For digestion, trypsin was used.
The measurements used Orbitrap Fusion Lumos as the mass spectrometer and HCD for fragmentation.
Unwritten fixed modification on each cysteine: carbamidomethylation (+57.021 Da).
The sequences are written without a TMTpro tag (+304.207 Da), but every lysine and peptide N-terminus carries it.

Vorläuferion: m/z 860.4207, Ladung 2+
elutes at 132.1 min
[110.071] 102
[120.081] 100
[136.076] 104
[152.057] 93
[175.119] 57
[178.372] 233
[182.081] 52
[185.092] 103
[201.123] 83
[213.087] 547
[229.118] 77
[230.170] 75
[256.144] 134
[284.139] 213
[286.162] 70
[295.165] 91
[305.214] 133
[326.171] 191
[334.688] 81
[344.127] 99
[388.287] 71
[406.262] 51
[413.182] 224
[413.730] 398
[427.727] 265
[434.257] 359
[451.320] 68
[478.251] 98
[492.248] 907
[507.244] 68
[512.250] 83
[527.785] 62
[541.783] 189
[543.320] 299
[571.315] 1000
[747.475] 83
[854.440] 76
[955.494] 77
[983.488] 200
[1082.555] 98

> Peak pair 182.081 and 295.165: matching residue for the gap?
Subtraction gives 113.084, which matches the residue mass of leucine or isoleucine (L/I) (113.084).

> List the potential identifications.
EHPWEVMPDLY, secure, 99%

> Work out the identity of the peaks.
{"110.071": "imm H", "136.076": "imm Y", "182.081": "y1", "185.092": "internal-PD-CO", "201.123": "internal-EV-CO", "213.087": "internal-PD", "229.118": "internal-EV", "256.144": "internal-PW-CO", "284.139": "internal-PW", "295.165": "y2", "305.214": "cleaved tag", "326.171": "internal-PDL", "344.127": "internal-MPD", "406.262": "a1", "413.182": "internal-PWE", "434.257": "b1", "492.248": "b5^2+", "507.244": "y4", "512.250": "internal-PWEV", "541.783": "b6^2+", "543.320": "a2", "571.315": "b2", "854.440": "b4", "955.494": "a5", "983.488": "b5", "1082.555": "b6"}

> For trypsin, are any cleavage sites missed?
None present.

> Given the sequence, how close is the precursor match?
The computed m/z is 860.4222; the error is therefore -1.8 ppm.

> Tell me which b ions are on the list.
b1, b2, b4, b5 and b6.